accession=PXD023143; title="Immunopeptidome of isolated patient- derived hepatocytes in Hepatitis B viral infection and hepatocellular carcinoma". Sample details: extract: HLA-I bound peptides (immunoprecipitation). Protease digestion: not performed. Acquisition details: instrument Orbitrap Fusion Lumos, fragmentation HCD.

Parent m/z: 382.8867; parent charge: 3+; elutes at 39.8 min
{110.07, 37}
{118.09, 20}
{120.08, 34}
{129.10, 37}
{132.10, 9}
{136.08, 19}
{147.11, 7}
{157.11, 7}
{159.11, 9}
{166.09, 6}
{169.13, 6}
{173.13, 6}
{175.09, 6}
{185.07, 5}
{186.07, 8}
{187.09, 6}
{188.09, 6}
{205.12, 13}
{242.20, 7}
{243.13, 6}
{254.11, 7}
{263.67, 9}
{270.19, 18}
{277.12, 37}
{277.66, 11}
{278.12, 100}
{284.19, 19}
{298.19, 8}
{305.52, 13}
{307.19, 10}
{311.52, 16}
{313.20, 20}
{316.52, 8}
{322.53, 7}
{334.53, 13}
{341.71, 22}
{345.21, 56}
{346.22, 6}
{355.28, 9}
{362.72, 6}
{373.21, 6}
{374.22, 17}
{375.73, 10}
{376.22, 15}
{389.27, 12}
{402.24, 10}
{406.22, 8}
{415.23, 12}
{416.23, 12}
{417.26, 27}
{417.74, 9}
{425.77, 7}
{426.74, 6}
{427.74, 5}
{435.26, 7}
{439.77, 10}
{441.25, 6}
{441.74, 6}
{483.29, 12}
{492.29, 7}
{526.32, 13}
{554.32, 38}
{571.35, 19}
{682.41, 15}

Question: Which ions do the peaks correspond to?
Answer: {"118.09": "y1", "205.12": "y2", "270.19": "b2", "417.26": "b3", "554.32": "b4", "277.66": "b4++", "682.41": "b5", "341.71": "b5++", "415.23": "b6++", "406.22": "b6-H2O++", "242.20": "a2", "389.27": "a3", "526.32": "a4", "110.07": "immonium H", "120.08": "immonium F"}

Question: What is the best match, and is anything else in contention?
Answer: RLFHKM(+15.99)LSV 99%

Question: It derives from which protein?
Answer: 7-alpha-hydroxycholest-4-en-3-one 12-alpha-hydroxylase (CYP8B1, Q9UNU6), residues 234 to 242.

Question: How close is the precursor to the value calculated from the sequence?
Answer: Theoretical m/z 382.8866; mass error +0.3 ppm.